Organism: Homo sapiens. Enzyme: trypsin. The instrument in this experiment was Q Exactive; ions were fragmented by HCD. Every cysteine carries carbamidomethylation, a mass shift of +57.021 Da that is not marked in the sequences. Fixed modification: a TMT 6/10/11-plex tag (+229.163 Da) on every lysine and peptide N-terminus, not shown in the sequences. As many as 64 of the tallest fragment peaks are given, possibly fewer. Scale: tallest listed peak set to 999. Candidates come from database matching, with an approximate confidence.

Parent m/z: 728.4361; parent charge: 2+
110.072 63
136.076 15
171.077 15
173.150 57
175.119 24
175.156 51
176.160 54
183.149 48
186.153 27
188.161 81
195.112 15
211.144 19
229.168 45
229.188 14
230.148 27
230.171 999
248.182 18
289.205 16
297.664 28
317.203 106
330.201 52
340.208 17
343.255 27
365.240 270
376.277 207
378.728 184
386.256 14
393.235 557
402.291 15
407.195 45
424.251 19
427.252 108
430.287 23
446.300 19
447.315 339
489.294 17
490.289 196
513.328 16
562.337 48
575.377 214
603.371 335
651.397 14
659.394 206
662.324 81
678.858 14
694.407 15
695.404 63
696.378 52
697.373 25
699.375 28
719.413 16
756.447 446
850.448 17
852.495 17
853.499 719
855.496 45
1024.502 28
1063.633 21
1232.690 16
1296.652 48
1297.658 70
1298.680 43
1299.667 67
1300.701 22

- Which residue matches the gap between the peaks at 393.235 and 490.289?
  The two peaks differ by 97.054; this matches proline (P), residue mass 97.053.

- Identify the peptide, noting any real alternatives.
  YPIPPPDAK
Match probability: 0.99
Competing matches: -

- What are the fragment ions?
  136.08 (immonium Y), 183.15 (internal PI-CO), 195.11 (internal PP), 211.14 (internal PI), 230.17 (intact tag), 330.20 (y4++), 365.24 (a1), 376.28 (y1), 378.73 (y5++), 393.24 (b1), 407.20 (internal PPPD), 427.25 (y6++), 430.29 (y2-NH3), 447.32 (y2), 490.29 (b2), 562.34 (y3), 575.38 (a3), 603.37 (b3), 659.39 (y4), 756.45 (y5), 853.50 (y6), 1063.63 (y8)

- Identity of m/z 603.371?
  m/z 603.371 is b3: the first 3 residues (YPI), charge 1+.

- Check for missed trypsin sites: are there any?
  Zero.

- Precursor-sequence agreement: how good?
  The error is +2.6 ppm relative to the theoretical m/z of 728.4342.